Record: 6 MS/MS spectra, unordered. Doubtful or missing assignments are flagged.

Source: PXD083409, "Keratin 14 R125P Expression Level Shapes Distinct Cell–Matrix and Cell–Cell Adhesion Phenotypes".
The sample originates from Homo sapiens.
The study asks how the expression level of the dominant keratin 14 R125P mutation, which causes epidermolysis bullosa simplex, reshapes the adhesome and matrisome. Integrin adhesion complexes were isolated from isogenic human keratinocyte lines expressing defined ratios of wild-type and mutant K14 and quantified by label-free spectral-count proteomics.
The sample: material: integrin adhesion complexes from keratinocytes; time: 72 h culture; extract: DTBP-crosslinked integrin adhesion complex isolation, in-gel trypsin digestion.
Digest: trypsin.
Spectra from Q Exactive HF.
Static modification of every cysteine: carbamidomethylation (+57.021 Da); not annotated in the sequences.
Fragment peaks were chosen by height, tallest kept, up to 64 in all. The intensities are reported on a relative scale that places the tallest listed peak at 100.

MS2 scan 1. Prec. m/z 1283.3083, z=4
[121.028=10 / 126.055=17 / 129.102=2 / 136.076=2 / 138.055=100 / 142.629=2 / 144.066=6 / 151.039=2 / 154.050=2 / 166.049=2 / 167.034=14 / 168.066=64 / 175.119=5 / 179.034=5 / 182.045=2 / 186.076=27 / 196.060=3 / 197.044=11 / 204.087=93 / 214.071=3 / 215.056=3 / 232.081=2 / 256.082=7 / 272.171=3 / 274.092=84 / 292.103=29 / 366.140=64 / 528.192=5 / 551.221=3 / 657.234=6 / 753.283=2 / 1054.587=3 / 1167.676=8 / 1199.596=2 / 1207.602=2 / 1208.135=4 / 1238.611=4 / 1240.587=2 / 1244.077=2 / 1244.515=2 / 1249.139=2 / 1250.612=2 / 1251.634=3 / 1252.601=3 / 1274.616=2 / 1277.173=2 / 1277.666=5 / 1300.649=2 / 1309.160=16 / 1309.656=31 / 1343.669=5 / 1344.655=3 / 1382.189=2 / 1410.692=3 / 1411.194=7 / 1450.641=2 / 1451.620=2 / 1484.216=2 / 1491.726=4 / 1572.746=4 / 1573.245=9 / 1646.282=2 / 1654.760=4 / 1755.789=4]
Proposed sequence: KIESINQQLLPLGN(+2715.96)ISDNM(+15.99)DR
ID confidence: high
Protein: Laminin subunit alpha-3 (LAMA3, Q16787)
Residues: 2352-2372
Protein's organism: Homo sapiens
Fragment annotation: 175.119 is y1 | 551.221 is y4 | 753.283 is y6 | 1054.587 is b9 | 1167.676 is b10 | 138.055 is ox HexNAc fragment | 144.066 is ox HexNAc fragment | 168.066 is ox HexNAc-2H2O | 186.076 is ox HexNAc-H2O | 204.087 is ox HexNAc | 274.092 is ox NeuAc-H2O | 292.103 is ox NeuAc | 366.140 is ox HexHexNAc | 528.192 is ox Hex2HexNAc | 657.234 is ox HexHexNAcNeuAc | 1207.602 is Y0(2+) | 1309.160 is Y1(2+) | 1382.189 is Y1+Fuc(2+) | 1410.692 is Y2(2+) | 1491.726 is Y3(2+) | 1572.746 is Y4(2+) | 1309.656 is Y1(2+) isotope | 1411.194 is Y2(2+) isotope | 1573.245 is Y4(2+) isotope

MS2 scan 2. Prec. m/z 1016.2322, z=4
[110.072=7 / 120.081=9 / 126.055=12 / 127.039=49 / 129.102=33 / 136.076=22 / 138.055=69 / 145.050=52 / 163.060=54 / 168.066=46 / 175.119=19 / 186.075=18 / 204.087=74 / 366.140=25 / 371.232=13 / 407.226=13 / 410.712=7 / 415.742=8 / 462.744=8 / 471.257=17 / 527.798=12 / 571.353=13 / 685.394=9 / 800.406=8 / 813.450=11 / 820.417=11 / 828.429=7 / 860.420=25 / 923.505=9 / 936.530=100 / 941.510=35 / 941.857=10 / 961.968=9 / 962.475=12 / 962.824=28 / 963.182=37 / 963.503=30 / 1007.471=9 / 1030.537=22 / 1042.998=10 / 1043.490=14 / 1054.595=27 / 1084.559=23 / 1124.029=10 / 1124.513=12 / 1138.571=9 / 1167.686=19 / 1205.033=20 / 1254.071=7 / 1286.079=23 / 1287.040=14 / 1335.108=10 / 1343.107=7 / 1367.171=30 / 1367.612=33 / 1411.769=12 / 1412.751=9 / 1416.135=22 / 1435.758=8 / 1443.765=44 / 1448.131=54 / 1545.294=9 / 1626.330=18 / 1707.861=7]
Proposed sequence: KIESINQQLLPLGN(+1378.48)ISDNM(+15.99)DRIR
ID confidence: high
Protein: Laminin subunit alpha-3 (LAMA3, Q16787)
Residues: 2352-2374
Protein's organism: Homo sapiens
Fragment annotation: 175.119 is y1 | 820.417 is y6 | 410.712 is y6(2+) | 371.232 is b3 | 571.353 is b5 | 685.394 is b6 | 813.450 is b7 | 407.226 is b7(2+) | 941.510 is b8 | 471.257 is b8(2+) | 1054.595 is b9 | 527.798 is b9(2+) | 1167.686 is b10 | 923.505 is b8-H2O | 462.744 is b8-NH3(2+) | 138.055 is ox HexNAc fragment | 168.066 is ox HexNAc-2H2O | 186.075 is ox HexNAc-H2O | 204.087 is ox HexNAc | 366.140 is ox HexHexNAc | 962.824 is Y1(3+) | 1030.537 is Y2(3+) | 1084.559 is Y3(3+) | 1138.571 is Y4(3+) | 1443.765 is Y1(2+) | 1545.294 is Y2(2+) | 1626.330 is Y3(2+)

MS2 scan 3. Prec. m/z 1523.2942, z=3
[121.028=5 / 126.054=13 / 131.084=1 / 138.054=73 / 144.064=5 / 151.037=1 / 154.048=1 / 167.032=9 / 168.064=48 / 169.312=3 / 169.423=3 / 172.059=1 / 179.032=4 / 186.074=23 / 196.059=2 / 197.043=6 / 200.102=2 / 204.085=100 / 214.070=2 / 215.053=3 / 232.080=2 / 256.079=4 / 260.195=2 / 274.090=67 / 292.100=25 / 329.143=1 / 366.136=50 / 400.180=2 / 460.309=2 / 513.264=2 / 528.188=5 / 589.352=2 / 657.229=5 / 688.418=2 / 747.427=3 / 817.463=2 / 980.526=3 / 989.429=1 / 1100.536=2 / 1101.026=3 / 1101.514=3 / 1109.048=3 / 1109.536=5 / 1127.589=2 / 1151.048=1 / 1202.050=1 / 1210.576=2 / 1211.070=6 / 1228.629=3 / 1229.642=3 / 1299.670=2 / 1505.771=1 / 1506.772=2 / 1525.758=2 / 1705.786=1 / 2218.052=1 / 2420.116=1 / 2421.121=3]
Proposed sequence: unidentified

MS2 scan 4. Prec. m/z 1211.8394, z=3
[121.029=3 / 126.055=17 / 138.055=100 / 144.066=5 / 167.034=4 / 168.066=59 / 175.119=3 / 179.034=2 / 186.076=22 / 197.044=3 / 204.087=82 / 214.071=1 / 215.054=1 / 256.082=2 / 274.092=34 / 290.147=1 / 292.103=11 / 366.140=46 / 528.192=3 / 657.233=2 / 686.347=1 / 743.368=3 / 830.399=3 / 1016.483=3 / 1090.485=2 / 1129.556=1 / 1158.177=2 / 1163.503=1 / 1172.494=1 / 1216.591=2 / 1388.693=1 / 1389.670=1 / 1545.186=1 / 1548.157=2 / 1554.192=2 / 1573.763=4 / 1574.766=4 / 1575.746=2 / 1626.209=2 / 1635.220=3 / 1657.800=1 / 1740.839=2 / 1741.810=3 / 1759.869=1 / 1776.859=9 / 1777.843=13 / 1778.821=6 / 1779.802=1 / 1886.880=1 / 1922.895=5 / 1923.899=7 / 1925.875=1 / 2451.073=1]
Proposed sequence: N(+2059.73)ATASLWSGPGLEDR
ID confidence: high
Protein: Laminin subunit beta-3 (LAMB3, Q13751)
Residues: 604-618
Protein's organism: Homo sapiens
Fragment annotation: 175.119 is y1 | 290.147 is y2 | 686.347 is y6 | 743.368 is y7 | 830.399 is y8 | 1016.483 is y9 | 1129.556 is y10 | 1216.591 is y11 | 1388.693 is y13 | 138.055 is ox HexNAc fragment | 144.066 is ox HexNAc fragment | 168.066 is ox HexNAc-2H2O | 186.076 is ox HexNAc-H2O | 204.087 is ox HexNAc | 274.092 is ox NeuAc-H2O | 292.103 is ox NeuAc | 366.140 is ox HexHexNAc | 528.192 is ox Hex2HexNAc | 657.233 is ox HexHexNAcNeuAc | 1573.763 is Y0 | 1776.859 is Y1 | 1922.895 is Y1+Fuc | 1574.766 is Y0 isotope | 1923.899 is Y1+Fuc isotope

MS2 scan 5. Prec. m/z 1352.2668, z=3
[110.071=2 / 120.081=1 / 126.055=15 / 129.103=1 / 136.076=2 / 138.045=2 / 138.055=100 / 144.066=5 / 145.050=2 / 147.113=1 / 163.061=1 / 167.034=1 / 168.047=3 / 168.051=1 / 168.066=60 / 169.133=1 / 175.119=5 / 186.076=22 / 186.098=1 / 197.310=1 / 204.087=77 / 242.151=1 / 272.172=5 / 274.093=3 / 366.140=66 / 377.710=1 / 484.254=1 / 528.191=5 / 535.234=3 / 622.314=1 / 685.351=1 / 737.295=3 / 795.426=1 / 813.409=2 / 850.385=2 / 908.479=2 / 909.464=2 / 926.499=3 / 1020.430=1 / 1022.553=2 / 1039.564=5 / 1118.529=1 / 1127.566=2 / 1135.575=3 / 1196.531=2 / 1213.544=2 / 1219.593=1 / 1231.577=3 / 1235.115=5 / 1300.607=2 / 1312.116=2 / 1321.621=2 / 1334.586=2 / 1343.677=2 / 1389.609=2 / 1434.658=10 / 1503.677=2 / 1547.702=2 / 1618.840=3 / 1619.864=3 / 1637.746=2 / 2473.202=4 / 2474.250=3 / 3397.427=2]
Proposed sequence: IESINQQLLPLGN(+1784.63)ISDNMDR
ID confidence: high
Protein: Laminin subunit alpha-3 (LAMA3, Q16787)
Residues: 2353-2372
Protein's organism: Homo sapiens
Fragment annotation: 175.119 is y1 | 535.234 is y4 | 737.295 is y6 | 850.385 is y7 | 1231.577 is y11 | 685.351 is b6 | 813.409 is b7 | 926.499 is b8 | 1039.564 is b9 | 1213.544 is y11-H2O | 908.479 is b8-H2O | 909.464 is b8-NH3 | 1022.553 is b9-NH3 | 138.055 is ox HexNAc fragment | 144.066 is ox HexNAc fragment | 168.066 is ox HexNAc-2H2O | 186.076 is ox HexNAc-H2O | 204.087 is ox HexNAc | 366.140 is ox HexHexNAc | 528.191 is ox Hex2HexNAc | 1135.575 is Y0(2+) | 2473.202 is Y1 | 242.151 is int(QL) | 484.254 is int(INQQ)

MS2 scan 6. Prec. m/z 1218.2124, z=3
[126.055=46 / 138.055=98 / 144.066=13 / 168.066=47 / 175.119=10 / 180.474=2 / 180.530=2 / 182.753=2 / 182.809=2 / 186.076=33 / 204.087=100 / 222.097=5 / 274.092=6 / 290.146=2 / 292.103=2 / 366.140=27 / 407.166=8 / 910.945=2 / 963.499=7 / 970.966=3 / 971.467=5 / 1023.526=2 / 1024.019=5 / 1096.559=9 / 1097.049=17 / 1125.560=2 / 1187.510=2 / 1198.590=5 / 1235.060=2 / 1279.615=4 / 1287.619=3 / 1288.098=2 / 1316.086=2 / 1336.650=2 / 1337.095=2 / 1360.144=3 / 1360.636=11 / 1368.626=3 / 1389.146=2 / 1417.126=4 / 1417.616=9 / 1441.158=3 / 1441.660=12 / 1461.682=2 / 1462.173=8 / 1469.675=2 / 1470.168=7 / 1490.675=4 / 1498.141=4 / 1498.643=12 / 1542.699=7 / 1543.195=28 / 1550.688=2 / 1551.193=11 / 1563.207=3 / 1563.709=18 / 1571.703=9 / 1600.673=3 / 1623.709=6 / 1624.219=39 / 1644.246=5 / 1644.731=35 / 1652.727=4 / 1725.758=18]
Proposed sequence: no peptide assigned